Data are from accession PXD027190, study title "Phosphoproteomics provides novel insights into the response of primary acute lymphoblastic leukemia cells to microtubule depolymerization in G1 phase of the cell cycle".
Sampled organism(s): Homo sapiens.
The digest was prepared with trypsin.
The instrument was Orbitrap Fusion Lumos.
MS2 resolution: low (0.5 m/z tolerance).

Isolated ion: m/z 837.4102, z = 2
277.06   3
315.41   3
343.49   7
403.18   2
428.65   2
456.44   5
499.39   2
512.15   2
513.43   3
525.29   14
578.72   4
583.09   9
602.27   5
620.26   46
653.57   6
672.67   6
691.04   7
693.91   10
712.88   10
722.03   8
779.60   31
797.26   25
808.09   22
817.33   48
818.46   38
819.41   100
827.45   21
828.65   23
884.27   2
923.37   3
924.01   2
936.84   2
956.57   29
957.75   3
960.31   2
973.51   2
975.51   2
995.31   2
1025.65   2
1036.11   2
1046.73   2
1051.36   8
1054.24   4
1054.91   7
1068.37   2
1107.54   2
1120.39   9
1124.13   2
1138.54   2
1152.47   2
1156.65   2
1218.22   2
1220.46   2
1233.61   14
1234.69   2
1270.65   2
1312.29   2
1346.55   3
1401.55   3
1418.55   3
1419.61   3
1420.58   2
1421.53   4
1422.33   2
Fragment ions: [(620.26, "y5"), (923.37, "y8"), (1051.36, "y9"), (343.49, "b1"), (456.44, "b2"), (602.27, "y5-H2O"), (819.41, "y7-NH3"), (1120.39, "y10-H3PO4"), (1233.61, "y11-H3PO4"), (525.29, "b3-H3PO4"), (653.57, "b4-H3PO4"), (956.57, "b7-H3PO4"), (1156.65, "b9-H3PO4"), (1270.65, "b10-H3PO4"), (315.41, "a1"), (828.65, "prec-H2O^2"), (957.75, "b7-H3PO4 M+1"), (1234.69, "y11-H3PO4 M+1")]
Sequences that fit:
1) (+229.16)-ILS(+79.97)QSTDSLNMR - 0.98
Mods: a TMT 6/10/11-plex tag on the N-terminus and phosphorylation on S3
Molecular formula: C63[13C]4H118N18[15N]O26PS
Monoisotopic mass: 1672.8058 Da
Precursor error: +0.0 ppm
Intensity explained: 47%
Bonds covered: 5 of 11
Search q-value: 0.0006
From protein: Rho guanine nucleotide exchange factor 2 (ARHGEF2, Q92974)
Residues: 170-181
Organism: Homo sapiens
Stretches of unproven order: S5-D7, S8-R12